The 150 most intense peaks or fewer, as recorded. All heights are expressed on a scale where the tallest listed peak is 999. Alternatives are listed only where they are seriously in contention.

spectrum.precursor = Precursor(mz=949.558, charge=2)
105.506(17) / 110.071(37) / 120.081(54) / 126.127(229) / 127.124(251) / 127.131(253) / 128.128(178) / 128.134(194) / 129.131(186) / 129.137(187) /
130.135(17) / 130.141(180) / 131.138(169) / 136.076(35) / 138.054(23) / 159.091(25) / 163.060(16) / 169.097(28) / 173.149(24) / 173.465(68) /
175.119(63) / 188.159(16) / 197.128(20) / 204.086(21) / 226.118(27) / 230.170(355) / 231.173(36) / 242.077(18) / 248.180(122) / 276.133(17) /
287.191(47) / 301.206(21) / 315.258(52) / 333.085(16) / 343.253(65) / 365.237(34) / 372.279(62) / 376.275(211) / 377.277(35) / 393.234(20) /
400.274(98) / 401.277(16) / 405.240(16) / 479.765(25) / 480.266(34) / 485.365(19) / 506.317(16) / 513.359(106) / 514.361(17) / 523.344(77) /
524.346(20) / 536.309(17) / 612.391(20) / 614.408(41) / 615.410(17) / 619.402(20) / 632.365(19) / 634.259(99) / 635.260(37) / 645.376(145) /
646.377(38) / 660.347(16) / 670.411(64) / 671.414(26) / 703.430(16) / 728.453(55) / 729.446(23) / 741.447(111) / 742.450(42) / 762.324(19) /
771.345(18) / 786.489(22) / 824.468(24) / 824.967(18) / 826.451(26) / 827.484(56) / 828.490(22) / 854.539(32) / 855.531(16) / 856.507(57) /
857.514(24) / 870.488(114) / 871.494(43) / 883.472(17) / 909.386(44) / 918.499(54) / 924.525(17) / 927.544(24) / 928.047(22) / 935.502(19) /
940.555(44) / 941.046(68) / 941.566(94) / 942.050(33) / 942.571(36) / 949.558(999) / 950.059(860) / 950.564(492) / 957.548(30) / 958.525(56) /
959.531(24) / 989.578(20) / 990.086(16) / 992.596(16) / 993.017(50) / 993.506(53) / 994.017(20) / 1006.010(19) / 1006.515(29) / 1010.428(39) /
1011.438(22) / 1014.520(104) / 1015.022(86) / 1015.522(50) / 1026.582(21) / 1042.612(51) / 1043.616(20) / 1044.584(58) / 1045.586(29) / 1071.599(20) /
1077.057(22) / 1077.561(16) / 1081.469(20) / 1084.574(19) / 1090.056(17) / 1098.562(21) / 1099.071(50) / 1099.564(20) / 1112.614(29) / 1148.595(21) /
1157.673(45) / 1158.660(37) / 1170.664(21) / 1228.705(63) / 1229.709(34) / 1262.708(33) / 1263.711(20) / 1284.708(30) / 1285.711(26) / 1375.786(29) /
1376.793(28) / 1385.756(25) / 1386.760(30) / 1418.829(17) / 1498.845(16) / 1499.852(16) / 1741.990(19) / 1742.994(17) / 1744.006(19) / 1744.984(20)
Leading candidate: (tmt)-GILTNQTSIAFFK(tmt) [99%]
Molecular formula: C83[13C]8H146N18[15N]2O23; Share of listed intensity explained: 69%; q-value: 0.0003; From protein: Vesicular-fusion protein SEC18 (CTHT_0006660, G0RYH0); Position in protein: 302-314; Protein's organism: Chaetomium thermophilum; Residues whose order the peaks leave open: none
What each peak is:
- 376.275: y1
- 523.344: y2
- 670.411: y3
- 741.447: y4
- 854.539: y5
- 941.566: y6
- 1042.612: y7
- 1170.664: y8
- 1284.708: y9
- 1385.756: y10
- 1498.845: y11
- 287.191: b1
- 400.274: b2
- 513.359: b3
- 614.408: b4
- 728.453: b5
- 856.507: b6
- 957.548: b7
- 1044.584: b8
- 1157.673: b9
- 1228.705: b10
- 1375.786: b11
- 506.317: y2-NH3
- 1026.582: b8-H2O
- 372.279: a2
- 485.365: a3
- 940.555: precursor-H2O++
- 941.046: precursor-NH3++
- 949.558: precursor++
- 120.081: immonium F
- 230.170: whole tag
- 126.127: tag reporter
- 127.124: tag reporter
- 127.131: tag reporter
- 128.128: tag reporter
- 128.134: tag reporter
- 129.131: tag reporter
- 129.137: tag reporter
- 130.135: tag reporter
- 130.141: tag reporter
- 131.138: tag reporter
- 231.173: whole tag iso1
- 377.277: y1 iso1
- 401.277: b2 iso1
- 514.361: b3 iso1
- 524.346: y2 iso1
- 615.410: b4 iso1
- 671.414: y3 iso1
- 742.450: y4 iso1
- 857.514: b6 iso1
- 942.571: y6 iso1
- 950.059: precursor++ iso1
- 950.564: precursor++ iso2
- 1043.616: y7 iso1
- 1045.586: b8 iso1
- 1229.709: b10 iso1
- 1285.711: y9 iso1
- 1376.793: b11 iso1
- 1386.760: y10 iso1
- 1499.852: y11 iso1

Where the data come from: Source organism: Thermochaetoides thermophila. Digestion: trypsin. MS instrument: Q Exactive Plus | fragmentation: HCD.